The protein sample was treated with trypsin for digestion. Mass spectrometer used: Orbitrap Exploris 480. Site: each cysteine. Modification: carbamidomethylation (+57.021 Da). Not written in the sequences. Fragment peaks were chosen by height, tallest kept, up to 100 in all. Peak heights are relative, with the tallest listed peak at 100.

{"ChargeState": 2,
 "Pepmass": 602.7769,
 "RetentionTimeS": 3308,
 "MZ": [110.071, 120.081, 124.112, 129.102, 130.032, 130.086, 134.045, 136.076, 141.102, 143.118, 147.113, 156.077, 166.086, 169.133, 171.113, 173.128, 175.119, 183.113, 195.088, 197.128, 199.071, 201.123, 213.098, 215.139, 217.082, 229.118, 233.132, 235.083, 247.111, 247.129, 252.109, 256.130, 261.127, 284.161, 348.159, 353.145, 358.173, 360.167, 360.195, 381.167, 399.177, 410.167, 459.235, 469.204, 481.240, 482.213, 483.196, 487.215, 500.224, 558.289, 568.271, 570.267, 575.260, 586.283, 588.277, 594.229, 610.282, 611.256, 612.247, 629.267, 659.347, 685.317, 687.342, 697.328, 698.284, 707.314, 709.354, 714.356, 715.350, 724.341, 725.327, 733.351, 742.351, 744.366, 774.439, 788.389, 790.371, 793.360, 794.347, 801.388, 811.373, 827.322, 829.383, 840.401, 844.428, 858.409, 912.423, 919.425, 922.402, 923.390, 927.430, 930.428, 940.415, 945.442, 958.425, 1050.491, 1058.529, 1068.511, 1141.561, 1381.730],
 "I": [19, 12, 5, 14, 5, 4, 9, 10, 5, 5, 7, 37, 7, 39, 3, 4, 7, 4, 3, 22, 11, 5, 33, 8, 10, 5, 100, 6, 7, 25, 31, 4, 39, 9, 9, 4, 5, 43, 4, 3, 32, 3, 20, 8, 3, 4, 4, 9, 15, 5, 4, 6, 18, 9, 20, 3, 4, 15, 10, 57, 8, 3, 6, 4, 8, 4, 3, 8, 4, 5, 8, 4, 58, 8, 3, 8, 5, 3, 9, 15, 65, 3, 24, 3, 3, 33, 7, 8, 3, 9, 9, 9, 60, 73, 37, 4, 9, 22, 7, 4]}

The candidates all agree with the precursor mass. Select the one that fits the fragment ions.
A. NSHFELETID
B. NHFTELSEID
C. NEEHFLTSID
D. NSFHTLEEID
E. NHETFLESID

B, sequence NHFTELSEID. Matched b and y fragment ions: 3 for A, 9 for B, 4 for C, 4 for D and 6 for E.

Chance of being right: 99%
Assignments: 811.37 [b7-18]; 940.42 [b8-18]; 742.35 [b6]; 629.27 [b5]; 958.43 [b8]; 399.18 [b3]; 252.11 [b2]; 247.13 [y2]; 829.38 [b7]; 110.07 [imm H]; 500.22 [b4]; 611.26 [b5-18]; 801.39 [a7]; 120.08 [imm F]; 612.25 [b5-17]; 930.43 [a8]; 134.05 [y1]; 725.33 [b6-17]; 714.36 [a6]; 235.08 [b2-17]; 229.12 [y2-18]; 724.34 [b6-18]; 483.20 [b4-17]; 482.21 [b4-18]; 381.17 [b3-18]